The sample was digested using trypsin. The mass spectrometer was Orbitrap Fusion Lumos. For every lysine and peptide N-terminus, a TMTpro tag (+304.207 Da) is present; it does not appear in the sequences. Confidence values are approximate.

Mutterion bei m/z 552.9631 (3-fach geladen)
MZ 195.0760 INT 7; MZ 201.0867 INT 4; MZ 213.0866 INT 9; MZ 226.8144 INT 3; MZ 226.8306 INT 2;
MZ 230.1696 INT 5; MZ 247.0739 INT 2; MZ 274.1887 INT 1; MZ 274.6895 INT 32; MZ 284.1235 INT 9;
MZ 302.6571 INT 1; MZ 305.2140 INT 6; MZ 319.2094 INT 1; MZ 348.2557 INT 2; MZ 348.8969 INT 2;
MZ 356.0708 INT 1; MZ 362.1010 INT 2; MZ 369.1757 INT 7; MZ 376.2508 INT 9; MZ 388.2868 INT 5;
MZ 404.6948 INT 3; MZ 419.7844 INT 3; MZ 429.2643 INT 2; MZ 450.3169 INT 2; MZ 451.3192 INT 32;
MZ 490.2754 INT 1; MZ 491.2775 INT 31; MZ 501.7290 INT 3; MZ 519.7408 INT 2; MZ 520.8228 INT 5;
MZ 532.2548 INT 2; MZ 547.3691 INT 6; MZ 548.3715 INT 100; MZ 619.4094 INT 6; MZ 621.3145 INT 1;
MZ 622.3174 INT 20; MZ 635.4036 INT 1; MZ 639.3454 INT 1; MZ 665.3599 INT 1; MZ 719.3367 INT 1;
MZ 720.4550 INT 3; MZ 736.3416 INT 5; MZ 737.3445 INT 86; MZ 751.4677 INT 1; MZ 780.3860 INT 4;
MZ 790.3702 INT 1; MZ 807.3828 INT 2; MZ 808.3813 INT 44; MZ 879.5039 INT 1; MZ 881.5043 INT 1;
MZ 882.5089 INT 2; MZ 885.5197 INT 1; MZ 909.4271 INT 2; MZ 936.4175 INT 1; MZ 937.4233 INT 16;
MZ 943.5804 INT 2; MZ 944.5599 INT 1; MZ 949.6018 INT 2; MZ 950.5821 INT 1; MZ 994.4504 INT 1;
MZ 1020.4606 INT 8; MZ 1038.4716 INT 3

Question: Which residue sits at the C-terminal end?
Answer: Lysine (K).

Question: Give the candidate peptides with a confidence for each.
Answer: ADMDAETAPK (very strong, 99%)

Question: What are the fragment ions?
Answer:
548.3715	y2+
737.3445	b4+
808.3813	b5+
451.3192	y1+
274.6895	y2++
491.2775	b2+
622.3174	b3+
937.4233	b6+
376.2508	b1+
1020.4606	b7-H2O+
305.2140	cleaved tag
619.4094	y3+
780.3860	a5+
201.0867	int. AE
720.4550	y4+
1038.4716	b7+
909.4271	a6+
362.1010	int. DMD
247.0739	int. DM
348.2557	a1+
719.3367	b4-H2O+
790.3702	b5-H2O+

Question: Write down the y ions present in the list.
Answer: y1, y2, y3 and y4.